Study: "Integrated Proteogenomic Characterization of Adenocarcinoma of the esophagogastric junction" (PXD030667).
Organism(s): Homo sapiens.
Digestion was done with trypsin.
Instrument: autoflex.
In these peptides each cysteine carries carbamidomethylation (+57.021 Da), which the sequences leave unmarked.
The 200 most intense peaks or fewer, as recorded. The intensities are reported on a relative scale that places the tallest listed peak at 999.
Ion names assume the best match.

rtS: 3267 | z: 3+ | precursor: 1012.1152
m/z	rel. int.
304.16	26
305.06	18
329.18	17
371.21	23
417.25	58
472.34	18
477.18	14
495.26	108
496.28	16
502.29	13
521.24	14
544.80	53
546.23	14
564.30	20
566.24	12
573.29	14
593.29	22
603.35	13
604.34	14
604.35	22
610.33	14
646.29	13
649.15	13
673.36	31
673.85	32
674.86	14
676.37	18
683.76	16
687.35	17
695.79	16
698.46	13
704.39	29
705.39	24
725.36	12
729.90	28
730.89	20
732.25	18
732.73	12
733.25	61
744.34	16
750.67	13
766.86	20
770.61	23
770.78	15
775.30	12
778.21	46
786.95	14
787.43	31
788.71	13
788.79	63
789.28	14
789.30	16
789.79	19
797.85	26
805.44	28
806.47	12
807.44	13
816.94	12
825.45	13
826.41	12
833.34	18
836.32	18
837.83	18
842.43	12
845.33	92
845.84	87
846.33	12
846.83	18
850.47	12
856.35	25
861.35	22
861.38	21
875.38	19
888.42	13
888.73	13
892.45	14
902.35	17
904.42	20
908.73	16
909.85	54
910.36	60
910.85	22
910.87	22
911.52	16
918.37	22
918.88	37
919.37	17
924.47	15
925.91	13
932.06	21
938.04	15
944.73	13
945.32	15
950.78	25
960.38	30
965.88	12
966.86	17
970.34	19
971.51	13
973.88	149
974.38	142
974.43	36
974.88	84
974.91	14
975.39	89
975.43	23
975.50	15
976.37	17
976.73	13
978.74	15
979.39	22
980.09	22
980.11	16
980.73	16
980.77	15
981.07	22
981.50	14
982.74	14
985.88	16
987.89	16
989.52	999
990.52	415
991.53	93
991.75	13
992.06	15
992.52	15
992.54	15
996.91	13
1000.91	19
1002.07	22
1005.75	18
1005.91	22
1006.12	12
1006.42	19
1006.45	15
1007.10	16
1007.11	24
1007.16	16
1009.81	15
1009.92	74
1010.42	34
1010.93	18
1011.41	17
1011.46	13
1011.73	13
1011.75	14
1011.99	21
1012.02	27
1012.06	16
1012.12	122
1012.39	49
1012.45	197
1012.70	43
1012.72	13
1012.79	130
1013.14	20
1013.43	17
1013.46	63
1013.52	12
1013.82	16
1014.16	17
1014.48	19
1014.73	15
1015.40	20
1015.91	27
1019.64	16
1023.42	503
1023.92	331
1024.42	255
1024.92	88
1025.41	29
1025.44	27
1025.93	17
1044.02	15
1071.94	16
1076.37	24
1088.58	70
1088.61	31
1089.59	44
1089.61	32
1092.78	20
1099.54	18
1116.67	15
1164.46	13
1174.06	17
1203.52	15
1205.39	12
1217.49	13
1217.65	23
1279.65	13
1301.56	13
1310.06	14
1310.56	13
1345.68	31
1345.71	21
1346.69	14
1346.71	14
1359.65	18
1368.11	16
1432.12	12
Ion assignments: 304.16 y2 +ER | 417.25 y3 +I | 603.35 y5 +SV | 704.39 y6 +T | 805.44 y7 +T | 989.52 y9 +PS | 495.26 y9^2 | 1088.58 y10 +V | 544.80 y10^2 | 1345.68 y12 +EQ | 673.36 y12^2 | 729.90 y13^2 +I | 1044.02 y18^2 | 305.06 b2 +HS[Phospho] | 649.15 b6 | 778.21 b7 +E | 1076.37 b10 +GLQ | 1205.39 b11 +E | 732.25 b13^2 +EE | 788.79 b14^2 +L | 845.33 b15^2 +I | 909.85 b16^2 +E | 973.88 b17^2 +Q | 1023.42 b18^2 +V | 1071.94 b19^2 +P | 687.35 y6-NH3 | 787.43 y7-H2O | 971.51 y9-H2O | 842.43 y15-NH3^2 | 836.32 b15-H2O^2 | 974.43 b18-H3PO4^2 | 1006.12 parent-H2O^3 | 1012.12 parent^3 | 573.29 int(PSTTSV) | 705.39 y6 isotope | 910.36 b16^2 isotope | 974.38 b17^2 isotope | 974.88 b17^2 2nd isotope | 990.52 y9 isotope | 991.53 y9 2nd isotope | 1006.45 parent-H2O^3 isotope | 1012.45 parent^3 isotope | 1012.79 parent^3 2nd isotope | 1023.92 b18^2 isotope | 1024.42 b18^2 2nd isotope | 1024.92 b18^2 3rd isotope | 1089.59 y10 isotope | 1346.69 y12 isotope
Sequences that fit:
- HS[Phospho]GGDDEGLQEEELIEQVPSTTSVIER [firm]
Elemental formula: C122H197N34O54P
Precursor mass error: -7.1 ppm
Matched intensity: 61%
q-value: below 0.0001
Source protein: Protein FAM110C (FAM110C, Q1W6H9)
Organism: Homo sapiens
Measured neutral mass: 3033.324 Da
Residues the ladder does not order: H1-S2, G3-D6, G8-L9, S23-V24, E26-R27